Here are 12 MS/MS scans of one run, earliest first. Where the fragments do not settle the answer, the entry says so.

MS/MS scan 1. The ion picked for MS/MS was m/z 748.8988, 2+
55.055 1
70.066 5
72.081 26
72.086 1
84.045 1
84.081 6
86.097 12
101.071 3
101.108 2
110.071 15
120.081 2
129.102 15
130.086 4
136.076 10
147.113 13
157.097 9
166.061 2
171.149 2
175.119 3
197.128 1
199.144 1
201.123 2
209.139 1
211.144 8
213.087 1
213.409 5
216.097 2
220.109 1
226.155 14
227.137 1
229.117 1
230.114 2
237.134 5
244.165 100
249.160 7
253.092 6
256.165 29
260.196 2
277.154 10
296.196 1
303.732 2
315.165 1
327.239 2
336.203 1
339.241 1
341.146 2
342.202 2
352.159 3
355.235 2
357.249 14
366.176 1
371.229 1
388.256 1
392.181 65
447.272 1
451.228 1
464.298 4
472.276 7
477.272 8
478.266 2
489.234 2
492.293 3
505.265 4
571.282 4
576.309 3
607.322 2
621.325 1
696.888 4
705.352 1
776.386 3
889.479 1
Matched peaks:
  72.081 V immonium
  84.045 E-H2O immonium
  86.097 L/I immonium
  110.071 H immonium
  129.102 a2
  157.097 b2
  175.119 y1
  256.165 b3
  327.239 a4
  336.203 int(VVH)
  352.159 int(VHD)
  355.235 b4
  366.176 int(HDL)
  451.228 int(VVHD)
  464.298 a5
  492.293 b5
  571.282 y10++
  576.309 y5
  607.322 b6
  705.352 y6
  776.386 y7
  889.479 y8
Proposed peptide: GVVVHDLAEVSTNR selected as M+1 [confident, 99%]
Explained intensity: 29%

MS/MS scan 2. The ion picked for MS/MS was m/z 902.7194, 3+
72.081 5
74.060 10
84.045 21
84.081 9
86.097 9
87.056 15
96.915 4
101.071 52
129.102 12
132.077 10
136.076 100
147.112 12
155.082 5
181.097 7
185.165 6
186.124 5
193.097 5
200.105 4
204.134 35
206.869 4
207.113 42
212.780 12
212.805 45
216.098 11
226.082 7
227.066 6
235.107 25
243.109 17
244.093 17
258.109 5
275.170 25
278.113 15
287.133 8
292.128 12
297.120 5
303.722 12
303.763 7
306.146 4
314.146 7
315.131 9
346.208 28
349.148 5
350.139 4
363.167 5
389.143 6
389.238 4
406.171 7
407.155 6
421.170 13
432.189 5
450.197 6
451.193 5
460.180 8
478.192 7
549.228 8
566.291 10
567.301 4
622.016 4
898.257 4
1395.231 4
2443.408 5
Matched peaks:
  74.060 y1++
  84.045 Q-NH3 immonium
  84.081 K-NH3 immonium
  87.056 N immonium
  101.071 Q immonium
  129.102 y1-H2O
  136.076 Y immonium
  147.112 y1
  186.124 y2-H2O
  204.134 y2
  207.113 a2
  216.098 int(NT)
  235.107 b2
  243.109 int(NQ)
  244.093 int(QD)
  275.170 y3
  278.113 int(YN)
  287.133 int(NTA)
  292.128 int(YQ)
  306.146 int(YAA)
  314.146 int(NQA)
  315.131 int(QDA)
  346.208 y4
  349.148 int(AYN)
  363.167 b3
  406.171 int(YNQ)
  407.155 int(YQD)
  450.197 a4
  460.180 b4-H2O
  478.192 b4
  549.228 b5
  566.291 y6
Proposed peptide: AYQDAYNTAYNQATDGYNDGYAAGK selected as M+1 [probable, 85%]
Explained intensity: 72%

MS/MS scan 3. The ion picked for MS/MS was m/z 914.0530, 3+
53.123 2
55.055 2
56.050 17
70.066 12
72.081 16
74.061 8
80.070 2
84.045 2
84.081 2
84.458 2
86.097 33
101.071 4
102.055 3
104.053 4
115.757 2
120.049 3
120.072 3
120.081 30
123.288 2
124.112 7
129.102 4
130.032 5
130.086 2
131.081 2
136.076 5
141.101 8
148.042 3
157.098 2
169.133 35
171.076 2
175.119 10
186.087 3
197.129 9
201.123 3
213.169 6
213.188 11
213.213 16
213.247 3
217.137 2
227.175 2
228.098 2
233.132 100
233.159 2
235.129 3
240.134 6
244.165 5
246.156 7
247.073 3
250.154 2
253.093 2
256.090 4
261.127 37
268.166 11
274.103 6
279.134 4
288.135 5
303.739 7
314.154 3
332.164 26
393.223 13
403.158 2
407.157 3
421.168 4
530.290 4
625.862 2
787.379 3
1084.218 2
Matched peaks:
  74.061 T immonium
  84.045 E-H2O immonium
  86.097 L/I immonium
  101.071 Q immonium
  102.055 E immonium
  104.053 M immonium
  120.049 a1
  120.081 F immonium
  136.076 Y immonium
  175.119 y1
  197.129 b2-CH4SO
  201.123 int(LS)
  233.132 a2
  246.156 y2
  247.073 int(DM)
  256.090 int(ASD-H2O)
  261.127 b2
  268.166 b3-CH4SO
  274.103 int(ASD)
  314.154 b3-H2O
  332.164 b3
  393.223 y3
  407.157 int(YDQ)
  530.290 y4
  787.379 y6
Proposed peptide: M(ox)IASDMDGTFLSGEDSYDQEHFAR selected as M+2 [likely, 80%]

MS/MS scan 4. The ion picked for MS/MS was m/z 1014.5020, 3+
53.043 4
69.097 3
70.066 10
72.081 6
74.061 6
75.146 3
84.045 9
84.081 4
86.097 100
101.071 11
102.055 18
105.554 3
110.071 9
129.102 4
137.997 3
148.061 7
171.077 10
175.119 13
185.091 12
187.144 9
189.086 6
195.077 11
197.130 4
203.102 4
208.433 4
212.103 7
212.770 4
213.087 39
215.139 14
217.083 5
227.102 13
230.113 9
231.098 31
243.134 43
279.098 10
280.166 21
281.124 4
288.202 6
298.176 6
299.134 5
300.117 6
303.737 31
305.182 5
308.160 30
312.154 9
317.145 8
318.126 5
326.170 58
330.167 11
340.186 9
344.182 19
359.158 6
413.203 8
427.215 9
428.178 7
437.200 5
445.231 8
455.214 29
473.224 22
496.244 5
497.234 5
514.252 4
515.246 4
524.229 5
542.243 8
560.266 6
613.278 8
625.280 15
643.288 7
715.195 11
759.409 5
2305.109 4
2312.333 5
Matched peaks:
  70.066 P immonium
  72.081 V immonium
  74.061 T immonium
  84.045 E-H2O immonium
  86.097 L/I immonium
  101.071 Q immonium
  102.055 a1
  110.071 H immonium
  171.077 int(ST-H2O)
  175.119 y1
  187.144 int(TL-CO)
  189.086 int(ST)
  197.130 int(TL-H2O)
  203.102 a2
  212.103 int(TQ-H2O)
  213.087 b2-H2O
  215.139 int(TL)
  217.083 int(ES)
  227.102 int(PE)
  230.113 int(TQ)
  231.098 b2
  243.134 int(LE)
  288.202 y2
  299.134 int(STQ-H2O)
  312.154 int(LES-H2O)
  317.145 int(STQ)
  326.170 b3-H2O
  330.167 int(LES)
  340.186 int(PEI)
  344.182 b3
  427.215 int(PEIS)
  445.231 a4
  455.214 b4-H2O
  473.224 b4
  542.243 b5-H2O
  613.278 int(PEISAD)
  643.288 b6-H2O
  759.409 y8
Proposed peptide: ETLESTQPEISADVIDHGM(ox)VLTGGGAQLR selected as M+1 [probable, 90%]
Explained intensity: 69%

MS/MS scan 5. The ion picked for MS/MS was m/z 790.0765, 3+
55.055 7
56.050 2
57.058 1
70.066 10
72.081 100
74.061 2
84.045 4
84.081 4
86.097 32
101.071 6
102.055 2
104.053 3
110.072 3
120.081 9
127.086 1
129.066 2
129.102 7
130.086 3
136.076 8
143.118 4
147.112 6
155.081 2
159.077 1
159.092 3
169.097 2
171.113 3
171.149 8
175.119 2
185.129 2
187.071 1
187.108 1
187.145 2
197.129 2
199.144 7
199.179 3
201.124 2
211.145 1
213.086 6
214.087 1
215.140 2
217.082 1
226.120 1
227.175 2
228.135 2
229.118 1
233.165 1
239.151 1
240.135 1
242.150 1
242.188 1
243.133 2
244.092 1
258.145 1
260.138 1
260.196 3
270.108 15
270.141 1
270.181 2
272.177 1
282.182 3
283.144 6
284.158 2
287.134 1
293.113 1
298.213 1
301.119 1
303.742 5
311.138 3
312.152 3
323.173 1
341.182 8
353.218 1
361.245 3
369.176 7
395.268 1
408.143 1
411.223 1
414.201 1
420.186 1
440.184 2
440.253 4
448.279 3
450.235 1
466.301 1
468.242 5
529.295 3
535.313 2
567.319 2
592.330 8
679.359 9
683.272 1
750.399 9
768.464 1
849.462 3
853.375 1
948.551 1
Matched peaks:
  70.066 P immonium
  72.081 V immonium
  74.061 y1++
  84.045 E-H2O immonium
  84.081 K-NH3 immonium
  86.097 L/I immonium
  101.071 Q immonium
  102.055 E immonium
  120.081 F immonium
  127.086 int(GP-CO)
  129.102 y1-H2O
  130.086 y1-NH3
  136.076 Y immonium
  143.118 int(GL-CO)
  147.112 y1
  155.081 int(GP)
  159.077 int(AS)
  171.113 int(GL)
  171.149 int(VV-CO)
  187.145 int(TL-CO)
  197.129 int(TL-H2O)
  199.144 int(VV)
  213.086 int(PD)
  214.087 int(PD) isotope
  215.140 int(TL)
  240.135 int(VAS-H2O)
  242.188 y2-H2O
  244.092 int(DQ)
  258.145 int(VAS)
  260.196 y2
  270.108 int(GPD)
  270.181 int(GLV)
  283.144 a2
  293.113 int(YE)
  298.213 int(VVV)
  311.138 b2
  361.245 y3
  369.176 int(VGPD)
  408.143 int(YED)
  411.223 int(PDVV)
  414.201 int(DQGL)
  440.184 b3
  448.279 y4
  535.313 y5
  592.330 y6
  679.359 y7
  683.272 b5
  750.399 y8
  849.462 y9
  853.375 b7
  948.551 y10
Proposed peptide: FYEDQGLVGPDVVVVASGSSTLK selected as M+1 [confident, 99%]
Explained intensity: 77%

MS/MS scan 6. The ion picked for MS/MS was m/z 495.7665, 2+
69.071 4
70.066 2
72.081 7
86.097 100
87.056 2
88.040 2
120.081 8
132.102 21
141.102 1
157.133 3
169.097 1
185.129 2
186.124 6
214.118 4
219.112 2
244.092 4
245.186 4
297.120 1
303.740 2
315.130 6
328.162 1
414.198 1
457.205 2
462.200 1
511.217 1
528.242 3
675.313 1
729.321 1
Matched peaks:
  72.081 V immonium
  86.097 L/I immonium
  87.056 a1
  120.081 F immonium
  132.102 y1
  157.133 int(AI-CO)
  185.129 int(AI)
  186.124 a2
  214.118 b2
  219.112 int(AF)
  244.092 int(NE)
  245.186 y2
  297.120 int(NEA-H2O)
  315.130 int(NEA)
  328.162 b3
  414.198 int(VNEA)
  457.205 b4
  462.200 int(NEAF)
  511.217 b5-NH3
  528.242 b5
  675.313 b6
  729.321 b7-NH3
Proposed peptide: NVNEAFAIL [confident, 99%]
Explained intensity: 93%

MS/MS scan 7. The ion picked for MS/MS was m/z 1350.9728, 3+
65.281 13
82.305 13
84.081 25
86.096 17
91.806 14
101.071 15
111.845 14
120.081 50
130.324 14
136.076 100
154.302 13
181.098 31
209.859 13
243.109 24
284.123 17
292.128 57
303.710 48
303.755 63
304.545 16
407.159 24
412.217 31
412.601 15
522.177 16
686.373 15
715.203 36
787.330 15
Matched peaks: none made
Proposed peptide: unassigned

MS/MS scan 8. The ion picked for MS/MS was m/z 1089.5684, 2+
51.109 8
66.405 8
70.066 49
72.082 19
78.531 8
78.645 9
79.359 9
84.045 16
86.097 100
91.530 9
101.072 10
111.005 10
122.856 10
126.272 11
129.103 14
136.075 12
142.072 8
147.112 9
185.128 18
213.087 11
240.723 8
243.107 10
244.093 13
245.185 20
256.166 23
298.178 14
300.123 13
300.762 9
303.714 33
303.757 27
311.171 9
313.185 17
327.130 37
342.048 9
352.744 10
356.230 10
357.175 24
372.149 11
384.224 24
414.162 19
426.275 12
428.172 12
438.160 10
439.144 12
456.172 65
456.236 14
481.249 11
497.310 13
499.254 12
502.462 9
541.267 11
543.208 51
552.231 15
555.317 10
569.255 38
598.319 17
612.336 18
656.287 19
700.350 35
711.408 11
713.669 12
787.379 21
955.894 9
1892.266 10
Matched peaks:
  70.066 P immonium
  72.082 V immonium
  84.045 E-H2O immonium
  86.097 L/I immonium
  101.072 Q immonium
  185.128 b2
  245.185 y2
  256.166 b3
  298.178 int(PIS)
  313.185 int(VVN)
  327.130 int(PDN)
  356.230 a5
  357.175 int(NEL)
  372.149 int(NQE)
  384.224 b5
  414.162 int(SPDN)
  456.172 int(PDNE)
  497.310 b6
  569.255 int(PDNEL)
  612.336 b7
  700.350 y6
  711.408 b8
  787.379 y7
Proposed peptide: IAAAGLDVVNQEPISPDNELL [probable, 90%]
Explained intensity: 54%

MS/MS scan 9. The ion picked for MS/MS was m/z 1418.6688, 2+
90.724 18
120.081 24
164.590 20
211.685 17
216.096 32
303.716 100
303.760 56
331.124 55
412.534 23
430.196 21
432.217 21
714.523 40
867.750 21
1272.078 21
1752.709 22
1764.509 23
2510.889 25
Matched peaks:
  120.081 F immonium
  216.096 b2
  331.124 b3
  430.196 b4
  432.217 y4
Proposed peptide: SQDVFFGDFPLM(ox)TEQGTFIINGAER selected as M+1 [possible, 50%] / SQDVFFGDFPLM(ox)TEQGTFIIN(deam)GAER [unlikely, 10%]
The 1 Da shift has two readings: isotope or deamidation.

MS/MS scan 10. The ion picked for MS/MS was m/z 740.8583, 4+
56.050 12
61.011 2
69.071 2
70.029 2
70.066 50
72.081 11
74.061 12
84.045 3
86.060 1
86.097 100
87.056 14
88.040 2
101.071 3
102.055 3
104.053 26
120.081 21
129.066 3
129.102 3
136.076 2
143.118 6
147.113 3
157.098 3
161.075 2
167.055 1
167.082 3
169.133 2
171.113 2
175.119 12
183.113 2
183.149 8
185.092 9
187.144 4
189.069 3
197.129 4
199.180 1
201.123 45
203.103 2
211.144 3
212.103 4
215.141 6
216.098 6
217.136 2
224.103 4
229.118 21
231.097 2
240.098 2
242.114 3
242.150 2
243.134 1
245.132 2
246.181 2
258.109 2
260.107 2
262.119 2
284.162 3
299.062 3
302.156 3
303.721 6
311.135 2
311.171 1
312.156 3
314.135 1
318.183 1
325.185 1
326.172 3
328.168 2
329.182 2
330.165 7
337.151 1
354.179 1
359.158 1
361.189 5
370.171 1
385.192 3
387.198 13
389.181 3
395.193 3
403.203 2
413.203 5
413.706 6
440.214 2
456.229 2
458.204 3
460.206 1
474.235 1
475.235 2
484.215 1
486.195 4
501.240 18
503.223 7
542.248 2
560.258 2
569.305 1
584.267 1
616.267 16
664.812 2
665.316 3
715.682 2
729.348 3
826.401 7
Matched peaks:
  70.066 P immonium
  74.061 T immonium
  84.045 E-H2O immonium
  86.097 L/I immonium
  87.056 N immonium
  88.040 a1
  101.071 Q immonium
  102.055 E immonium
  104.053 M immonium
  120.081 F immonium
  129.066 int(AG)
  157.098 int(PS-CO)
  161.075 int(GM-CO)
  167.082 int(PS-H2O)
  175.119 y1
  183.149 int(PI-CO)
  185.092 int(PS)
  187.144 int(LT-CO)
  189.069 int(GM)
  197.129 int(LT-H2O)
  201.123 a2
  203.103 int(TT)
  211.144 int(PI)
  212.103 int(NP)
  215.141 int(LT)
  216.098 int(TN)
  217.136 int(ML-CO)
  224.103 int(PSG-H2O)
  229.118 b2
  231.097 int(TE)
  240.098 int(EQ-H2O)
  242.114 int(PSG)
  242.150 int(LAG)
  245.132 int(ML)
  258.109 int(EQ)
  260.107 int(AGM)
  262.119 int(FN)
  311.171 int(LTN-H2O)
  312.156 b3-H2O
  325.185 int(NPI)
  326.172 int(PID)
  329.182 int(LTN)
  330.165 b3
  359.158 int(TEQ)
  370.171 y3-NH3
  387.198 y3
  389.181 int(PSGF)
  403.203 int(GMLT)
  413.203 b4-H2O
  413.706 y7++
  440.214 int(NPID)
  460.206 int(TTEQ)
  484.215 y4-NH3
  501.240 y4
  503.223 int(PSGFN)
  542.248 b5-H2O
  560.258 b5
  616.267 y5
  664.812 y12++
  665.316 y12++ isotope
  729.348 y6
  826.401 y7
Proposed peptide: DLTTEQAATLAGMLTNPSGFNPIDNPDR selected as M+1 [probable, 85%]
Explained intensity: 82%

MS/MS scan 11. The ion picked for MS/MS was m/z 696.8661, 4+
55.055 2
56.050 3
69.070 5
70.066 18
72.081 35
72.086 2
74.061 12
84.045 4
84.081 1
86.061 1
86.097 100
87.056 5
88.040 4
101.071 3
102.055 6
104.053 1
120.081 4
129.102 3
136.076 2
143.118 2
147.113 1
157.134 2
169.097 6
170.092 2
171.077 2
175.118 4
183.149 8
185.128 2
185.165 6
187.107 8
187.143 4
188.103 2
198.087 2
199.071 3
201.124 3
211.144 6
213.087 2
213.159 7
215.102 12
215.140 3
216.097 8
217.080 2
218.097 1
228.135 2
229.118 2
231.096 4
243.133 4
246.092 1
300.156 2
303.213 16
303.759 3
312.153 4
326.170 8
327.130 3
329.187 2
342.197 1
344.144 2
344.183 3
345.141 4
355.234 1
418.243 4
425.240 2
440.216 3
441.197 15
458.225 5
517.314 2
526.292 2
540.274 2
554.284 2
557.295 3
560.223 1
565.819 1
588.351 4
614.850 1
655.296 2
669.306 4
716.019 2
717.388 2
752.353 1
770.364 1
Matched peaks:
  70.066 P immonium
  72.081 V immonium
  74.061 T immonium
  84.045 E-H2O immonium
  84.081 K-NH3 immonium
  86.097 L/I immonium
  87.056 N immonium
  88.040 D immonium
  102.055 E immonium
  157.134 int(LA-CO)
  175.118 y1
  183.149 int(PL-CO)
  185.128 int(LA)
  185.165 int(LV-CO)
  187.107 a2
  187.143 int(TI-CO)
  188.103 int(NT-CO)
  198.087 int(NT-H2O)
  199.071 int(DT-H2O)
  201.124 int(LD-CO)
  211.144 int(PL)
  213.087 int(DP)
  213.159 int(LV)
  215.102 b2
  215.140 int(TI)
  216.097 int(NT)
  217.080 int(DT)
  228.135 int(IN)
  229.118 int(LD)
  231.096 int(TE)
  243.133 int(EL)
  300.156 int(LAD)
  303.213 y2
  312.153 b3
  326.170 int(DPL)
  327.130 int(NTE-H2O)
  344.144 int(LDD)
  344.183 int(TEL)
  345.141 int(NTE)
  418.243 y3
  425.240 b4
  441.197 int(DPLD)
  458.225 int(INTE)
  517.314 y4
  540.274 b5
  554.284 int(PLDDI)
  588.351 y5
  614.850 y11++
  655.296 b6
  669.306 int(PLDDID)
  717.388 y6
Proposed peptide: VDPLDDIDTINTELVLADLEAVDKR selected as M+2 [confident, 98%]
Explained intensity: 86%

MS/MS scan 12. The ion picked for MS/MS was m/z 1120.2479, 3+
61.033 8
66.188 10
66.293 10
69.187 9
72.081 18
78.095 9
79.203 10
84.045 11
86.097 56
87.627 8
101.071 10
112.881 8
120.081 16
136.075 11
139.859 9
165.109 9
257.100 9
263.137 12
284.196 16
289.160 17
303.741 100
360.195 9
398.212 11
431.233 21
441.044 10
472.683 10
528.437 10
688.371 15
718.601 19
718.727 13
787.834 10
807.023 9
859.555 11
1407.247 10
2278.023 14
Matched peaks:
  72.081 V immonium
  84.045 E-H2O immonium
  86.097 L/I immonium
  120.081 F immonium
  284.196 b3
  289.160 y3
  360.195 y4
  431.233 y5
  688.371 y8
Proposed peptide: ALVVDTFTTTLAGAVGTSNTTTFIESATGVAAGGR selected as M+1 [possible, 60%]

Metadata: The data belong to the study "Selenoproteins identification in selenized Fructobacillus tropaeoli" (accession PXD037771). The sample originates from Fructobacillus tropaeoli. The study examines how the lactic acid bacterium Fructobacillus tropaeoli CRL 2034 makes selenoproteins. Cells were grown with 0 or 5 ppm selenium, and their cell-free extracts were separated by size-exclusion chromatography with selenium detection by ICP-MS. The main selenium peak was then digested and analysed by shotgun proteomics. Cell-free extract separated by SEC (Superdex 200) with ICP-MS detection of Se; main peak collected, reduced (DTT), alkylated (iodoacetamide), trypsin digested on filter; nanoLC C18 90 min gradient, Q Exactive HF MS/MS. The sample: strain: CRL 2034; material: cell-free extract; medium: MRSf; time: 24 h growth; extract: size-exclusion chromatography selenium peak fraction, trypsin digest. Digestion enzyme: trypsin. These are HCD spectra acquired on Q Exactive HF.